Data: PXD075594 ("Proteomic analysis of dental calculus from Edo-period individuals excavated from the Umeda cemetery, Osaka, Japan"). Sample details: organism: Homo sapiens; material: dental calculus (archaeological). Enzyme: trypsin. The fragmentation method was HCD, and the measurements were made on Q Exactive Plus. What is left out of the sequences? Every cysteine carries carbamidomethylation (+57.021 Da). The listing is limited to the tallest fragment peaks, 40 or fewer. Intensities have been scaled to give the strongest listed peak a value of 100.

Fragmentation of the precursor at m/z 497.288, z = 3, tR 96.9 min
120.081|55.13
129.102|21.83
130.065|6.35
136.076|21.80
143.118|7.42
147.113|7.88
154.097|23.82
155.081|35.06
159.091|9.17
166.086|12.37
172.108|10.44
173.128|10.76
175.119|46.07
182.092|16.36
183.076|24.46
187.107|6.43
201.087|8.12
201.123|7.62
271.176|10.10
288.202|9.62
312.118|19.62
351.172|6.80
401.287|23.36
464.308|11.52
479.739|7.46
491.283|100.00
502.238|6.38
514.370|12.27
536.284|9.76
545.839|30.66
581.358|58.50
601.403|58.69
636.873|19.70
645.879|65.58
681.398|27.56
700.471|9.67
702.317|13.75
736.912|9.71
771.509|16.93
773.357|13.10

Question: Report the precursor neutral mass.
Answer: 1488.842 Da, which is the difference m/z − 1.00728 multiplied by 3.

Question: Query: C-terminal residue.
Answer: Arginine, R.

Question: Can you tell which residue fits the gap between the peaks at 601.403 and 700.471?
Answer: The spacing of 99.068 matches valine (V), whose residue mass is 99.068.

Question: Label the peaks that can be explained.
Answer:
Imm-Y	136.076
a2	172.108
internal SL-CO	173.128
y1	175.119
b2-H2O	182.092
b2-NH3	183.076
internal VS	187.107
internal AE	201.087
internal SL	201.123
y2-NH3	271.176
y2	288.202
b3-NH3	312.118
b6-H2O 2+	351.172
y3	401.287
y8 2+	464.308
b9-H2O 2+	479.739
precursor-H2O 3+	491.283
y4	514.370
b10-H2O 2+	536.284
y9 2+	545.839
y10 2+	581.358
y5	601.403
y11-H2O 2+	636.873
y11 2+	645.879
y12 2+	681.398
y6	700.471
b6-NH3	702.317
y7	771.509
b7-NH3	773.357

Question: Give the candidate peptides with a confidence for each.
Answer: QAEAYRAVSLLLR
Chance of being right: 99%